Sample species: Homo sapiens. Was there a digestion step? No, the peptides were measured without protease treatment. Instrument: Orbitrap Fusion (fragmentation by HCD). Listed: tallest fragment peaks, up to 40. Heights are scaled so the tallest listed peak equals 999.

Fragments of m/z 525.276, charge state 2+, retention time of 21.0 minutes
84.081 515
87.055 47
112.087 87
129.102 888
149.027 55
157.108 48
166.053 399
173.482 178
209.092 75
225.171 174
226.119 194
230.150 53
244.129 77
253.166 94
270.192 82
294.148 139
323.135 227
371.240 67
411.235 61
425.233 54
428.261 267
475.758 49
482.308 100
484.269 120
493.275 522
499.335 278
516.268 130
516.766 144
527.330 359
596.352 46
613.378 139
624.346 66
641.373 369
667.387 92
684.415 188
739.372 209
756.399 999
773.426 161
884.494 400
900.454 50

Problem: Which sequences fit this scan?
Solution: RLTGVNDKM(ox) (confidence 99%)

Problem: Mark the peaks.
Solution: 84.081 -> K-NH3 immonium | 87.055 -> N immonium | 112.087 -> R-NH3 immonium | 166.053 -> y1+ | 230.150 -> y2-CH4SO+ | 244.129 -> internal-DK | 253.166 -> b2-NH3+ | 270.192 -> b2+ | 294.148 -> y2+ | 371.240 -> b3+ | 411.235 -> b4-NH3+ | 428.261 -> b4+ | 493.275 -> parent-CH4SO++ | 499.335 -> a5+ | 516.268 -> parent-H2O++ | 516.766 -> parent-H2O++ M+1 | 527.330 -> b5+ | 613.378 -> a6+ | 624.346 -> b6-NH3+ | 641.373 -> b6+ | 739.372 -> b7-NH3+ | 756.399 -> b7+ | 884.494 -> b8+

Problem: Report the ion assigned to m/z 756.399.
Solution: Ion: b7+. m/z: 756.399. Corresponds to the first 7 residues (RLTGVND), charge 1+.

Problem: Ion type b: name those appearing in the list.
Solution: b2, b3, b4, b5, b6, b7 and b8.